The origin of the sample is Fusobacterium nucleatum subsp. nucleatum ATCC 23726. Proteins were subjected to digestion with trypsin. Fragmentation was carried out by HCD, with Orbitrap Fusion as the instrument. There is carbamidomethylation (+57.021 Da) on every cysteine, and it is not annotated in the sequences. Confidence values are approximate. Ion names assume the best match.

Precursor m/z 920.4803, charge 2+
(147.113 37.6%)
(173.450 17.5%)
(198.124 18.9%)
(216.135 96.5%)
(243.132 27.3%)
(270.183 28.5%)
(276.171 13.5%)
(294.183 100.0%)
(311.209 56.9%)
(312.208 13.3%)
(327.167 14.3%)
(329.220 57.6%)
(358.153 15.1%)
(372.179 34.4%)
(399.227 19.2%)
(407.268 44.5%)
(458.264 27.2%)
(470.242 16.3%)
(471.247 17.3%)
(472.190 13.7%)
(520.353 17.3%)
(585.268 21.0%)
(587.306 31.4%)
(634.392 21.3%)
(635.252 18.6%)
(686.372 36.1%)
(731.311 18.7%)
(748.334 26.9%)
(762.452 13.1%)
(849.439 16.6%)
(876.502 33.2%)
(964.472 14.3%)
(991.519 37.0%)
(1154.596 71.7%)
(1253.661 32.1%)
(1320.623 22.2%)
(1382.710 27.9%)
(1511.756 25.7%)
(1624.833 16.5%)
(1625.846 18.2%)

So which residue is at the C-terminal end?
K = lysine.

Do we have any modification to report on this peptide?
No.

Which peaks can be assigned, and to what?
147.113 y1
294.183 y2
407.268 y3
520.353 y4
634.392 y5
762.452 y6
876.502 y7
991.519 y8
1154.596 y9
1253.661 y10
1382.710 y11
1511.756 y12
1624.833 y13
216.135 b2
329.220 b3
458.264 b4
587.306 b5
686.372 b6
849.439 b7
964.472 b8
1320.623 b11
276.171 y2-H2O
198.124 b2-H2O
311.209 b3-H2O
372.179 internal-LEE
470.242 internal-NQNI
471.247 internal-LEEV
1625.846 y13 M+1

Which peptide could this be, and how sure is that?
SKLEEVYDNQNIIFK
ID confidence: 99%
Close rivals: none in contention

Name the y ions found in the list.
y1, y2, y3, y4, y5, y6, y7, y8, y9, y10, y11, y12 and y13.

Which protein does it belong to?
MORN repeat protein (HMPREF0397_0213, D5RAH8), residues 209 to 223.

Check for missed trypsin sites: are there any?
The chain stayed uncut after K2, which makes 1.

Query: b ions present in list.
b2, b3, b4, b5, b6, b7, b8 and b11.